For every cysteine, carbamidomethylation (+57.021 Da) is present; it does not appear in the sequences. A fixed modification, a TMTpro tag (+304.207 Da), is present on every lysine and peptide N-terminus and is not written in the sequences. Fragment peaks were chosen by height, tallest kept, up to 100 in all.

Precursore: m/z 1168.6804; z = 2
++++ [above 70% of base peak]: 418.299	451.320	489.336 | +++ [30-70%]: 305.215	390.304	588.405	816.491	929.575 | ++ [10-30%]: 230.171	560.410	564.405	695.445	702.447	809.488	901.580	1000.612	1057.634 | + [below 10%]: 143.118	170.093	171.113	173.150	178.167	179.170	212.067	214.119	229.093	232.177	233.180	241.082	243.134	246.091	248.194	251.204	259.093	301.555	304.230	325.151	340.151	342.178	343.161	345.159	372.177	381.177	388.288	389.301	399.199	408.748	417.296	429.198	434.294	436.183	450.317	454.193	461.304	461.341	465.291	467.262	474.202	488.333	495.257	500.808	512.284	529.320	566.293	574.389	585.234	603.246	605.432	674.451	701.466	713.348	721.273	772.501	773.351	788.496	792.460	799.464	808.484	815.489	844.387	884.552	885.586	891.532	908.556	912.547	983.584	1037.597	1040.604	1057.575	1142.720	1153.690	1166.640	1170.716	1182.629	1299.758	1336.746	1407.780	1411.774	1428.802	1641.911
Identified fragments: 451.320 (y1 +K) | 564.405 (y2 +I) | 695.445 (y3 +M) | 809.488 (y4 +N) | 908.556 (y5 +V) | 1037.597 (y6 +E) | 1166.640 (y7 +E) | 1336.746 (y9 +GI) | 1407.780 (y10 +A) | 418.299 (b1 +L) | 489.336 (b2 +A) | 588.405 (b3 +V) | 702.447 (b4 +N) | 816.491 (b5 +N) | 929.575 (b6 +I) | 1000.612 (b7 +A) | 1057.634 (b8 +G) | 1170.716 (b9 +I) | 1299.758 (b10 +E) | 1428.802 (b11 +E) | 1641.911 (b13 +VN) | 434.294 (y1-NH3) | 792.460 (y4-NH3) | 891.532 (y5-NH3) | 799.464 (b5-NH3) | 912.547 (b6-NH3) | 983.584 (b7-NH3) | 1040.604 (b8-NH3) | 1153.690 (b9-NH3) | 1411.774 (b11-NH3) | 390.304 (a1) | 461.341 (a2) | 560.410 (a3) | 674.451 (a4) | 788.496 (a5) | 901.580 (a6) | 1142.720 (a9) | 143.118 (internal-AV-CO) | 171.113 (internal-AV) | 214.119 (internal-VN) | 229.093 (internal-NN) | 241.082 (internal-EE-H2O) | 243.134 (internal-IE) | 246.091 (internal-NM) | 259.093 (internal-EE) | 325.151 (internal-EVN-H2O) | 342.178 (internal-NNI) | 343.161 (internal-EVN) | 345.159 (internal-VNM) | 372.177 (internal-IEE) | 399.199 (internal-AVNN) | 429.198 (internal-GIEE) | 474.202 (internal-EVNM) | 305.215 (tag ion)
Peptide: LAVNNIAGIEEVNMIK
Estimated confidence: 99%
Other contenders: none
Mods: only the fixed ones
Elemental formula: C91[13C]14H180N22[15N]4O30S
Precursor mass error: +1.4 ppm
Bonds covered: 15 of 15
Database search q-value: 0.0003
Protein's organism: Rattus norvegicus
Neutral mass: 2335.346 Da
Stretches of unproven order: none

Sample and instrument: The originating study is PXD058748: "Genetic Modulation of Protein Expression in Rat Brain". The material is from Rattus norvegicus. Experimental condition: material: whole brain. The digest was prepared with trypsin. Run on Orbitrap Fusion, fragmented with HCD.